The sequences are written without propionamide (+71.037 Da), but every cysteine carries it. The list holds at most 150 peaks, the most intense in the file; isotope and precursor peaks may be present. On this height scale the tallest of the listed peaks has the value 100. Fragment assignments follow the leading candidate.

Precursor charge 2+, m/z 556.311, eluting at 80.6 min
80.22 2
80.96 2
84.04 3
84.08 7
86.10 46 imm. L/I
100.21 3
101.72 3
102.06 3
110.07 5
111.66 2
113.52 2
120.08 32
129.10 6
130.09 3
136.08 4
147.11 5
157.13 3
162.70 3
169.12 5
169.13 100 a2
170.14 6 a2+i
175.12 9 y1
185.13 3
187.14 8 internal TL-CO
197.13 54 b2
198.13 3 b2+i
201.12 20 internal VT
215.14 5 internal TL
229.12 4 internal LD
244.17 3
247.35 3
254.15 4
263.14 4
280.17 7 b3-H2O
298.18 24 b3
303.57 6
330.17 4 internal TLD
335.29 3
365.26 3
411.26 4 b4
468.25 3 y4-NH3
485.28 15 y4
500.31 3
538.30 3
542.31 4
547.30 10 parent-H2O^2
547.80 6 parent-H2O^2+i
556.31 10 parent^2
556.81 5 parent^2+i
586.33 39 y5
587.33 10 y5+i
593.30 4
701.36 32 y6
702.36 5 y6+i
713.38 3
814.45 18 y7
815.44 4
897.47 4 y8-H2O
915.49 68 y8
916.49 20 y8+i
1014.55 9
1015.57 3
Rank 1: PVTLDTPVNR (very strong)
Modifications: none | Calculated monoisotopic mass: 1110.6033 Da | Intensity explained: 78% | Cleavages seen: 6 of 9 | Organism: Bos taurus | Observed mass: 1110.607 Da | Cleavage: one end was not made by the enzyme | Residues the ladder does not order: P1-V2, P7-N9

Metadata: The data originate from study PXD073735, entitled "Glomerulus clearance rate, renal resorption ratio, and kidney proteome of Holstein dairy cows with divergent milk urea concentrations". Material from Bos taurus was analysed. Sample conditions: strain: German Holstein; material: kidney cortex and medulla; medium: total mixed ration, 15% crude protein. Protein digestion was performed with trypsin. MS used: Q Exactive HF.